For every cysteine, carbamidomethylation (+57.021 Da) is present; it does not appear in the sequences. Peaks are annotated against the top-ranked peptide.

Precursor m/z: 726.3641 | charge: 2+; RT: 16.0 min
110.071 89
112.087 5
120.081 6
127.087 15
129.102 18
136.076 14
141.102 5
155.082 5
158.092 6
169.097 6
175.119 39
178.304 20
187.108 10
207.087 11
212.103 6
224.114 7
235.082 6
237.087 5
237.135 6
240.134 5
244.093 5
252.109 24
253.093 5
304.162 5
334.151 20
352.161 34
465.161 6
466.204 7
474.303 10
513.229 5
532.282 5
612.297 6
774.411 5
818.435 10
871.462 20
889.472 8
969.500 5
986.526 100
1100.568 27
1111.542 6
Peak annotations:
m/z 110.071: imm. H
m/z 112.087: imm. R-NH3
m/z 141.102: int PA-CO
m/z 158.092: y1-NH3
m/z 169.097: int PA
m/z 175.119: y1
m/z 187.108: a2
m/z 212.103: int NP
m/z 224.114: int HN-CO
m/z 237.135: int VH
m/z 244.093: int NE
m/z 252.109: int HN
m/z 334.151: b3-H2O
m/z 352.161: b3
m/z 466.204: b4
m/z 474.303: y4
m/z 513.229: int PATNE
m/z 612.297: int PATNEV
m/z 818.435: y7
m/z 871.462: y8-H2O
m/z 889.472: y8
m/z 969.500: y9-NH3
m/z 986.526: y9
m/z 1100.568: y10
Proposed sequence: DVHNPATNEVVTR
Match confidence: 0.99
Precursor error: -1.9 ppm | Matched intensity: 77% | Bond coverage: 6 of 12 | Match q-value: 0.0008 | From protein: Probable methylmalonate-semialdehyde/malonate-semialdehyde dehydrogenase [acylating], mitochondrial (O3P69_011646, A0AAW0T7E9) | Protein positions: 93-105 | Observed mass: 1450.714 Da

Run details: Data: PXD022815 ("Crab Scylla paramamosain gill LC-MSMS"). Species sampled: Scylla paramamosain. Proteins were proteolysed with trypsin. How were the spectra acquired? On Orbitrap Fusion Lumos, using HCD.